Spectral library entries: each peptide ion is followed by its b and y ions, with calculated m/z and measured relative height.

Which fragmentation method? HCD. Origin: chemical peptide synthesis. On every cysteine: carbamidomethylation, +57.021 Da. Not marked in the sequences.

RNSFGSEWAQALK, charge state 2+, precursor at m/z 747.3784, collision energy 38
147.113 42 y1
260.197 23 y2
331.234 16 y3
358.183 3 b3
389.678 2 b7++
459.293 4 y4
482.717 14 b8++
505.252 5 b4
518.236 11 b9++
530.330 4 y5
562.273 4 b5
617.784 5 b11++
649.305 10 b6
778.348 100 b7
964.427 37 b8
1035.464 48 b9
1163.523 22 b10
1234.560 18 b11
1347.644 6 b12

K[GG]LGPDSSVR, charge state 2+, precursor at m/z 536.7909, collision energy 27
175.119 3 y1
356.229 25 b2
361.219 1 y3
413.251 8 b3
448.251 6 y4
563.278 2 y5
625.330 3 b5
660.331 16 y6
717.353 100 y7
830.437 12 y8
898.463 1 b8

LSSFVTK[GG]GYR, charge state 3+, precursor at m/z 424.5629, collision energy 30
175.119 13 y1
201.123 24 b2
319.174 4 y4++
338.182 8 y2
369.698 15 y5++
395.204 64 y3
419.233 8 y6++
435.224 4 b4
492.767 7 y7++
534.292 2 b5
536.283 3 y8++
579.799 4 y9++
637.342 33 y4
738.389 100 y5
837.458 58 y6
984.526 13 y7

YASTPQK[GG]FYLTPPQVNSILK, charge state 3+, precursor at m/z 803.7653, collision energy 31
147.113 6 y1
235.108 17 b2
260.197 4 y2
322.140 4 b3
423.187 3 b4
449.771 15 y8++
498.298 100 y9++
548.822 5 y10++
574.356 3 y5
600.788 1 b9++
673.424 4 y6
707.854 3 b11++
801.483 3 y7
881.499 2 y14++
890.437 4 b7
898.536 30 y8
975.491 2 b16++
994.054 15 y16++
995.588 90 y9
1037.505 6 b8
1096.636 20 y10
1200.568 4 b9
1209.720 5 y11
1313.652 2 b10
1372.783 3 y12
1414.700 4 b11

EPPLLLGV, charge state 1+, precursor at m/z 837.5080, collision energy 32
175.108 4 y2
227.103 17 b2
288.192 4 y3
324.155 20 b3
401.276 4 y4
437.239 33 b4
550.324 91 b5
611.413 24 y6
663.408 100 b6
708.465 35 y7
720.429 22 b7